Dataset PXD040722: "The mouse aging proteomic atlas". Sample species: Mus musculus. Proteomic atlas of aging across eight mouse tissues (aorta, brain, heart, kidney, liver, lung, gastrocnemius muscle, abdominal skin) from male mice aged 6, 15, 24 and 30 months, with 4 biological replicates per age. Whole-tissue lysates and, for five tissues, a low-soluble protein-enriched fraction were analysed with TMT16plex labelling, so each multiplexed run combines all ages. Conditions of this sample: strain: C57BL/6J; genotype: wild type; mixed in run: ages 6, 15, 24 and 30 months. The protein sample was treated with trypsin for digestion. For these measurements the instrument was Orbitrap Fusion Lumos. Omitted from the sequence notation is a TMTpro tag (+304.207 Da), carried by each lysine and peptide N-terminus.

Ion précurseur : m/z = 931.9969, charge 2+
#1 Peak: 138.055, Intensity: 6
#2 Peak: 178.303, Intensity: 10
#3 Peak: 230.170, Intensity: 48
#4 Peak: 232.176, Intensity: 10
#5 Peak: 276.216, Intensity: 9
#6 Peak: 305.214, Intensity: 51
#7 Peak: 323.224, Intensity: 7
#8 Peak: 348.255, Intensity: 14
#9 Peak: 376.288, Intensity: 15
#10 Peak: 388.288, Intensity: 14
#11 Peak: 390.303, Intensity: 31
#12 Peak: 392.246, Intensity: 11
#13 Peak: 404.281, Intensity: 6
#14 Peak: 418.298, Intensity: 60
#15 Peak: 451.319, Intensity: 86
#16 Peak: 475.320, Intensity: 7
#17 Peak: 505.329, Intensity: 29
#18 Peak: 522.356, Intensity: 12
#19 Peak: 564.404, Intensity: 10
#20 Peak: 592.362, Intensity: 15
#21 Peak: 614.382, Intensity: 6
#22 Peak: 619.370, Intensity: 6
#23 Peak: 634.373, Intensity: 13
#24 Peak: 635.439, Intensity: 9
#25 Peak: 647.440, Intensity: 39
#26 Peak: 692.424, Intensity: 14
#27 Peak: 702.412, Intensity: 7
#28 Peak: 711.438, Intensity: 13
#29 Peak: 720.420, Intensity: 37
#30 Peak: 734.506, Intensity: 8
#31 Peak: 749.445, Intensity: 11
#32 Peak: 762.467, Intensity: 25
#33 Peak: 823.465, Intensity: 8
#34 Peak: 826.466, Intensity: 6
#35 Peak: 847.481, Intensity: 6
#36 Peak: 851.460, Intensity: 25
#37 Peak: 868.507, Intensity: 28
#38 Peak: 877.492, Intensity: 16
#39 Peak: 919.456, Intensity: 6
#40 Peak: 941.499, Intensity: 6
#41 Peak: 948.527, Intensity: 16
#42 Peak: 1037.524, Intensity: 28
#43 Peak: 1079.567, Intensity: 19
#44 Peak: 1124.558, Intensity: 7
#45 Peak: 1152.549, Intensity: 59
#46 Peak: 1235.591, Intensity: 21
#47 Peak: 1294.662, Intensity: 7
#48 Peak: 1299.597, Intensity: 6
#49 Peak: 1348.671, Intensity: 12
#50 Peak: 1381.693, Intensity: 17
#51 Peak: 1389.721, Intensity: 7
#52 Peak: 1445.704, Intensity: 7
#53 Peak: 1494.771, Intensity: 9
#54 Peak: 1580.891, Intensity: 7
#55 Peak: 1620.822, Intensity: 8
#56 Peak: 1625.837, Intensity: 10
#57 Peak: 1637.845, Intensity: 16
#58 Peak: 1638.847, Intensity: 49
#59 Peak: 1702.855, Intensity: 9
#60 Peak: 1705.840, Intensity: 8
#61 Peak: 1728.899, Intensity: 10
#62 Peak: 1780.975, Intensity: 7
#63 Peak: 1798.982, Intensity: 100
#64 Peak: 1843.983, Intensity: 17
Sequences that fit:
1. LSSQMADDM(+15.99)LK (prob. 0.99)
Modifications: oxidation on M9
Chemical formula: C66[13C]14H137N15[15N]4O26S2
Calculated monoisotopic mass: 1861.9775 Da
Intensity explained: 57%
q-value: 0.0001
Source protein: 2-amino-3-ketobutyrate coenzyme A ligase, mitochondrial (Gcat, O88986)
Ions assigned: 451.319 [y1] | 418.298 [b1] | 1152.549 [b8] | 305.214 [whole tag] | 647.440 [y3-CH4SO] | 720.420 [b4] | 390.303 [a1] | 505.329 [b2] | 1037.524 [b7] | 851.460 [b5] | 762.467 [y4-CH4SO] | 1235.591 [b9-CH4SO] | 1079.567 [y7-CH4SO] | 1381.693 [y10-CH4SO] | 877.492 [y5-CH4SO] | 948.527 [y6-CH4SO] | 592.362 [b3] | 692.424 [a4] | 711.438 [y3] | 1348.671 [b10-CH4SO] | 564.404 [y2] | 823.465 [a5] | 1294.662 [y9-CH4SO] | 1445.704 [y10] | 1124.558 [a8] | 702.412 [b4-H2O] | 826.466 [y4] | 941.499 [y5] | 1299.597 [b9]